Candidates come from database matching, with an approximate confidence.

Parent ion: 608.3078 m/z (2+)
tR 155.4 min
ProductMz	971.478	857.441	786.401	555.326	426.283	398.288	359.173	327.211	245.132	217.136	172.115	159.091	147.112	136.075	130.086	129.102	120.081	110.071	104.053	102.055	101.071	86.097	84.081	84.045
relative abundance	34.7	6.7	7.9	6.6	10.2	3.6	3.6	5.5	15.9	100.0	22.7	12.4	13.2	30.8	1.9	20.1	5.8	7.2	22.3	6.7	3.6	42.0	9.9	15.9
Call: MINASEYFIK (90%)
Theoretical neutral mass: 1214.6005 Da; Explained intensity: 82%; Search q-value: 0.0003; Protein's organism: Pseudomonas putida; Observed mass: 1214.601 Da; Residues whose order the peaks leave open: M1-I2, S5-I9
Peak annotations: 84.045 -> Imm-E-H2O; 84.081 -> Imm-K-NH3; 86.097 -> Imm-L/I; 102.055 -> Imm-E; 104.053 -> Imm-M; 120.081 -> Imm-F; 129.102 -> y1-H2O; 130.086 -> y1-NH3; 136.075 -> Imm-Y; 147.112 -> y1; 217.136 -> a2; 245.132 -> b2; 359.173 -> b3; 786.401 -> y6; 857.441 -> y7; 971.478 -> y8

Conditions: The biological source of the sample is Pseudomonas putida KT2440. Sample conditions: strain: PaW85 (KT2440 isogenic); material: whole cells; genotype: rluA deletion; medium: M9 glucose + casamino acids; time: mid-log phase. Proteolysis was carried out with trypsin. Spectra from LTQ Orbitrap XL.